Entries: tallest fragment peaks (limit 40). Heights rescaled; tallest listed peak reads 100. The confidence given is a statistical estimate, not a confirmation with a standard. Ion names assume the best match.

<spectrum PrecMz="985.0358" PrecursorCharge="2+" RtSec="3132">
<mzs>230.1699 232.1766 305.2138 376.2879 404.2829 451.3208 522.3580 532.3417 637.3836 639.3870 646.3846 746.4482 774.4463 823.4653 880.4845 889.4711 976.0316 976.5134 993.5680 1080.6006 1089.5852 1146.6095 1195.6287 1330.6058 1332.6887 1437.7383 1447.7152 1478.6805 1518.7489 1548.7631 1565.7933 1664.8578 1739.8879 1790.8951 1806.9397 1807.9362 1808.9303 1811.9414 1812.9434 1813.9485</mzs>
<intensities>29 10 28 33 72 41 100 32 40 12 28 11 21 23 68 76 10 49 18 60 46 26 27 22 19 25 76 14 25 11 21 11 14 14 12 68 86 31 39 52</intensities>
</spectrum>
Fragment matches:
451.3208	y1
522.3580	y2
637.3836	y3
823.4653	y4
880.4845	y5
993.5680	y6
1080.6006	y7
1195.6287	y8
1437.7383	y10
1565.7933	y11
404.2829	b1
532.3417	b2
646.3846	b3
774.4463	b4
889.4711	b5
1089.5852	b7
1146.6095	b8
1332.6887	b9
1447.7152	b10
1518.7489	b11
1548.7631	y11-NH3
376.2879	a1
746.4482	a4
976.0316	precursor-H2O²⁺
305.2138	tag ion
Peptide call: [+304.2071]-VQNQDSLGWDAK[+304.2071]
How sure: high
Modifications: a TMTpro tag on the N-terminus and a TMTpro tag on K12
Precursor error: +0.4 ppm
Bond coverage: 11 of 11
From protein: Iron-sulfur clusters transporter ABCB7, mitochondrial (Abcb7, Q61102)
Location: 712-723
Neutral mass: 1968.057 Da

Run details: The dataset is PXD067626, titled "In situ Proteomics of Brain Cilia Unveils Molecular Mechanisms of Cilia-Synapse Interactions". The biological source of the sample is Mus musculus. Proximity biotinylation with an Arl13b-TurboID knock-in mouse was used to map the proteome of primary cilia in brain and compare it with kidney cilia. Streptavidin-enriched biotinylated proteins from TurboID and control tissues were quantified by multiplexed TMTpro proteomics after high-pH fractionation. Experimental condition: extract: streptavidin-enriched biotinylated proteins; fraction: fraction 5. Protein digestion was performed with trypsin. Acquired with HCD fragmentation.